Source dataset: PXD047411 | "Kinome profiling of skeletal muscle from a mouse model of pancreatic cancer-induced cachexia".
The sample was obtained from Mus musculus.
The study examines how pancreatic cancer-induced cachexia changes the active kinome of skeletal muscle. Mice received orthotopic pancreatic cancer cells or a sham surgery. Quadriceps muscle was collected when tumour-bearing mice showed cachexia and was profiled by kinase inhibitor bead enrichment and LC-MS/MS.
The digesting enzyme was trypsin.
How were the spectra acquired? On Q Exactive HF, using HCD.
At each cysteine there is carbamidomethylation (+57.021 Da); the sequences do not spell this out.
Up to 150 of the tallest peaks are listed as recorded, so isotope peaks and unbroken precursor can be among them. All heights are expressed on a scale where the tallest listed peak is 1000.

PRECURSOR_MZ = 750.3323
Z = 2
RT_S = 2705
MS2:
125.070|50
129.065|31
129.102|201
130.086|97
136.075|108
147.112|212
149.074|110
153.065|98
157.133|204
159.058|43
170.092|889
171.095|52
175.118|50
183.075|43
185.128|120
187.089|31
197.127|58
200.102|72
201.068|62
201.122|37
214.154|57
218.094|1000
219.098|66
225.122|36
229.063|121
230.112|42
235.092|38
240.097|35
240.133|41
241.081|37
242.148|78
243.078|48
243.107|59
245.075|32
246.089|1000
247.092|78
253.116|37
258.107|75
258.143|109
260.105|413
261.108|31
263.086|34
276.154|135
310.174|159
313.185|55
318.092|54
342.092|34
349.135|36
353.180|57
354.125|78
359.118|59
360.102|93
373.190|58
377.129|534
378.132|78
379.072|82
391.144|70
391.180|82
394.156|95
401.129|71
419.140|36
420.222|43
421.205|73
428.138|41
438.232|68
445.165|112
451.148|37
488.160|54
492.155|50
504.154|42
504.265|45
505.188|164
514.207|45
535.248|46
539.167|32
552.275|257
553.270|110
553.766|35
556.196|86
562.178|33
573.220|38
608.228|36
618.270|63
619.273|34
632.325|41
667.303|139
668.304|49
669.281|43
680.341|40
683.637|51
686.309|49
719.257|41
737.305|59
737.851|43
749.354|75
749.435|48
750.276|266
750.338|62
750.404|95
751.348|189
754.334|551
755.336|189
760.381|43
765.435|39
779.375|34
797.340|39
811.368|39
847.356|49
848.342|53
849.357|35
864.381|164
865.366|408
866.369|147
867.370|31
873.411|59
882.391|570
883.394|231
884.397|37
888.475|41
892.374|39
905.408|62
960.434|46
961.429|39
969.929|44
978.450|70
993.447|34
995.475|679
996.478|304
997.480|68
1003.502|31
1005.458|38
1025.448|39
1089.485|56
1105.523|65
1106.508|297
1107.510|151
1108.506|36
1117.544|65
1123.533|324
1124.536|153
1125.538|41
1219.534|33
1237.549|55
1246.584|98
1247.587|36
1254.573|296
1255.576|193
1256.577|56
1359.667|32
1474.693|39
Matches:
1. NMMQIQSDNQYK, probability 0.99
Modifications: none
Calculated monoisotopic mass: 1498.6544 Da
Precursor error: -2.9 ppm
Share of listed intensity explained: 65%
Backbone bonds with an ion: 10 of 11
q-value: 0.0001
Fragment assignments: 147.112 [y1+]; 310.174 [y2+]; 438.232 [y3+]; 552.275 [y4+]; 667.303 [y5+]; 754.334 [y6+]; 882.391 [y7+]; 995.475 [y8+]; 1123.533 [y9+]; 1254.573 [y10+]; 246.089 [b2+]; 377.129 [b3+]; 505.188 [b4+]; 618.270 [b5+]; 129.102 [y1-H2O+]; 130.086 [y1-NH3+]; 420.222 [y3-H2O+]; 421.205 [y3-NH3+]; 535.248 [y4-NH3+]; 737.305 [y6-NH3+]; 864.381 [y7-H2O+]; 865.366 [y7-NH3+]; 978.450 [y8-NH3+]; 1105.523 [y9-H2O+]; 1106.508 [y9-NH3+]; 553.270 [y9-H2O++]; 1237.549 [y10-NH3+]; 229.063 [b2-NH3+]; 359.118 [b3-H2O+]; 360.102 [b3-NH3+]; 488.160 [b4-NH3+]; 218.094 [a2+]; 349.135 [a3+]; 214.154 [QI-CO internal]; 235.092 [MM-CO internal]; 242.148 [QI internal]; 243.107 [NQ internal]; 260.105 [MQ internal]; 263.086 [MM internal]; 373.190 [MQI internal]; 391.144 [MMQ internal]; 445.165 [QSDN internal]; 136.075 [immonium Y]; 219.098 [a2+ iso1]; 247.092 [b2+ iso1]; 261.108 [MQ internal iso1]; 378.132 [b3+ iso1]; 619.273 [b5+ iso1]; 668.304 [y5+ iso1]; 755.336 [y6+ iso1]; 866.369 [y7-NH3+ iso1]; 867.370 [y7-NH3+ iso2]; 883.394 [y7+ iso1]; 884.397 [y7+ iso2]; 996.478 [y8+ iso1]; 997.480 [y8+ iso2]; 1107.510 [y9-NH3+ iso1]; 1108.506 [y9-NH3+ iso2]; 1124.536 [y9+ iso1]; 1125.538 [y9+ iso2]; 1255.576 [y10+ iso1]; 1256.577 [y10+ iso2]